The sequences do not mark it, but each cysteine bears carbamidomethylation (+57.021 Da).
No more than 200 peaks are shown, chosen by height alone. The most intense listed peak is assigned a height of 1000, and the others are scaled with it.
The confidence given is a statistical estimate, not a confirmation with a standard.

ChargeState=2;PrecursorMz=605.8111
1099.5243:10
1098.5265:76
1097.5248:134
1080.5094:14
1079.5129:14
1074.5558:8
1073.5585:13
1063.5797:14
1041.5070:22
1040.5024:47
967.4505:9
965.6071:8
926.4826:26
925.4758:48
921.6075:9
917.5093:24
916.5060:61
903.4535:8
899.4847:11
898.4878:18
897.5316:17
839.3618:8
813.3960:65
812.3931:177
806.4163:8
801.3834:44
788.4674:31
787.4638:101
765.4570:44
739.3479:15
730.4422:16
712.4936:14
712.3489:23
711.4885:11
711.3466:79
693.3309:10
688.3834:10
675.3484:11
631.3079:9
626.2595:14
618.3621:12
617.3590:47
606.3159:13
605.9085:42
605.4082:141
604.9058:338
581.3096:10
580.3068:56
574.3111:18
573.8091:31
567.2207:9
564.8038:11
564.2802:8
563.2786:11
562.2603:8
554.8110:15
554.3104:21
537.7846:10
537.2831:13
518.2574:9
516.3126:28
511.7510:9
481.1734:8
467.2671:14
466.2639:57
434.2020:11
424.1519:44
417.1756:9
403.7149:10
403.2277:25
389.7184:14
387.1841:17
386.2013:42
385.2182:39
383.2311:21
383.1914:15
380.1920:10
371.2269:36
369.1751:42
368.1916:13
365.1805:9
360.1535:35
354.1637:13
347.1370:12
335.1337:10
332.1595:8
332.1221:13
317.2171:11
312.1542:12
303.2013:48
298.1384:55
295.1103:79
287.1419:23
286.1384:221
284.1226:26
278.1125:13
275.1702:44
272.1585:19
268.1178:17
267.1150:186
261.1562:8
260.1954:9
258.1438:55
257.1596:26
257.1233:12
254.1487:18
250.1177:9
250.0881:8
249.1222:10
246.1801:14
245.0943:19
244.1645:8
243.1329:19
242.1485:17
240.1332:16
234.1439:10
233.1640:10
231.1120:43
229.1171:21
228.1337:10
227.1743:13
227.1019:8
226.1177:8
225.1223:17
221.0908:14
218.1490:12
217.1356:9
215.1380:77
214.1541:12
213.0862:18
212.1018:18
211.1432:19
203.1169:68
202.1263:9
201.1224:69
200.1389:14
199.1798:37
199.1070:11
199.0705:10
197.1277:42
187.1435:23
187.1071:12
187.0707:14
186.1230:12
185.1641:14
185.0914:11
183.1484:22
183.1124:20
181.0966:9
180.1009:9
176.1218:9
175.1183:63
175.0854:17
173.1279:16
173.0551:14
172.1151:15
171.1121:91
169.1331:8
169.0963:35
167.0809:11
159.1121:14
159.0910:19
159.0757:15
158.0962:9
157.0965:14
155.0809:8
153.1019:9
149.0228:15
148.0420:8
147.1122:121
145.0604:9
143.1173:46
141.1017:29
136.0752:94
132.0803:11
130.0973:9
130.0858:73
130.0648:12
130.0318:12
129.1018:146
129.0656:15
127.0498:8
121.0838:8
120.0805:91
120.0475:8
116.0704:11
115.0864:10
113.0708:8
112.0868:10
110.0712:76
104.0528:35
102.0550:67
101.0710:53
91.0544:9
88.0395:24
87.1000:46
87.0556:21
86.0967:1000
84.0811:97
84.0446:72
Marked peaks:
imm. K-NH3	84.0811
imm. L/I	86.0967
imm. N	87.0556
imm. L/I 13C	87.1000
imm. D	88.0395
imm. M	104.0528
y1-H2O+	129.1018
y1-NH3+	130.0858
imm. Y	136.0752
a2+	143.1173
internal GD-CO	145.0604
y1+	147.1122
b2-H2O+	153.1019
internal GV	157.0965
b2+	171.1121
b2+ 13C	172.1151
internal GD	173.0551
internal LT-CO	187.1435
internal LT-H2O	197.1277
internal DL-CO	201.1224
internal DL-CO 13C	202.1263
internal LT	215.1380
internal YG	221.0908
internal DL	229.1171
y2+	246.1801
internal NY-CO	250.1177
a3+	258.1438
internal NY	278.1125
b3+	286.1384
b3+ 13C	287.1419
y3+	303.2013
internal NYG	335.1337
internal TMN	347.1370
internal GDLT	387.1841
internal NYGV	434.2020
y4+	466.2639
y4+ 13C	467.2671
y9-H2O++	511.7510
y5-NH3+	563.2786
y5+	580.3068
y5+ 13C	581.3096
b6+	631.3079
y6+	711.3466
y6+ 13C	712.3489
y7+	812.3931
y7+ 13C	813.3960
y8+	925.4758
y8+ 13C	926.4826
y9+	1040.5024
y9+ 13C	1041.5070
y10-H2O+	1079.5129
y10-H2O+ 13C	1080.5094
y10+	1097.5248
y10+ 13C	1098.5265
y10+ 13C2	1099.5243
Interpretation: IGDLTMNYGVK, probability 99%
Modifications: none
Formula: C53H87N13O17S
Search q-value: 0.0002
Taxon: Sparus aurata
Measured neutral mass: 1209.608 Da

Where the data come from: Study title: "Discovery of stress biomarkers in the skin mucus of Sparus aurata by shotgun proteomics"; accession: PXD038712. Origin (species): Sparus aurata. Sample conditions: material: skin mucus; treatment: hypoxia. Proteins were digested with trypsin. Spectrometer: Q Exactive.